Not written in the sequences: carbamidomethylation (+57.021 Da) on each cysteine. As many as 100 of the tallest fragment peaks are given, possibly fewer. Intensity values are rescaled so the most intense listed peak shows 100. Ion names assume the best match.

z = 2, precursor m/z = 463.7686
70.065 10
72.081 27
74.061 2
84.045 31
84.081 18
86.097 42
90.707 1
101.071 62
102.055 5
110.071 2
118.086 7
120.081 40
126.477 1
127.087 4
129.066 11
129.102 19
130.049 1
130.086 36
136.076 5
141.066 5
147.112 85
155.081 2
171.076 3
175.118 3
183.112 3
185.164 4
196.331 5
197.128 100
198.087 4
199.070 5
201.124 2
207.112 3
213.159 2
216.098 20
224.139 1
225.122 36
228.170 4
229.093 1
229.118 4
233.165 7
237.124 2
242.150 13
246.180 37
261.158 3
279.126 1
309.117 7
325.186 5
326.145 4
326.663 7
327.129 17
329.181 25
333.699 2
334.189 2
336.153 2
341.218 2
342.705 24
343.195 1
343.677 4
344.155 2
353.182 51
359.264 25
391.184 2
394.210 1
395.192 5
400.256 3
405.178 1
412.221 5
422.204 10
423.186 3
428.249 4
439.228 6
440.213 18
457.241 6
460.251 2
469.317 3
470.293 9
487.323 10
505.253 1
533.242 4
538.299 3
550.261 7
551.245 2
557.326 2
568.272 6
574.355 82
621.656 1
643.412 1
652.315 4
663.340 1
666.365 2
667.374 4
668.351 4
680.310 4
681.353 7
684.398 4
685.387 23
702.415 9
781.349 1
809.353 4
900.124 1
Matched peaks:
147.112	y1
246.180	y2
359.264	y3
487.323	y4
574.355	y5
702.415	y6
225.122	b2
353.182	b3
440.213	b4
568.272	b5
681.353	b6
129.102	y1-18
130.086	y1-17
228.170	y2-18
470.293	y4-17
557.326	y5-17
684.398	y6-18
685.387	y6-17
342.705	y6-18^2+
343.195	y6-17^2+
207.112	b2-18
336.153	b3-17
422.204	b4-18
423.186	b4-17
550.261	b5-18
551.245	b5-17
663.340	b6-18
84.045	a1
197.128	a2
325.186	a3
412.221	a4
185.164	int. LV-28
198.087	int. QS-18
213.159	int. LV
216.098	int. QS
242.150	int. LQ
326.145	int. QSQ-18
329.181	int. LQS
341.218	int. QLV
344.155	int. QSQ
428.249	int. SQLV
457.241	int. LQSQ
72.081	imm(V)
84.081	imm(K-17)
86.097	imm(L/I)
101.071	imm(Q)
Matches:
1. [Gln->pyro-Glu]-QLQSQLVK (99%)
Modified residues: cyclisation to pyroglutamate on the N-terminus
Elemental formula: C41H71N11O13
Theoretical neutral mass: 925.5233 Da
Precursor error: -0.7 ppm
Share of listed intensity explained: 79%
Species: Sordaria macrospora
Measured neutral mass: 925.523 Da

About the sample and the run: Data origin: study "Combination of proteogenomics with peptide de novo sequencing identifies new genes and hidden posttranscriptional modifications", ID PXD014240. The sample derives from Sordaria macrospora. Recorded for this sample: strain: R19027 (wild type); genotype: wild type; genome: PRJNA391581; material: mycelium; time: 7 days; medium: BMM liquid medium; method: trypsin digestion, pH 8. Cleavage enzyme: trypsin.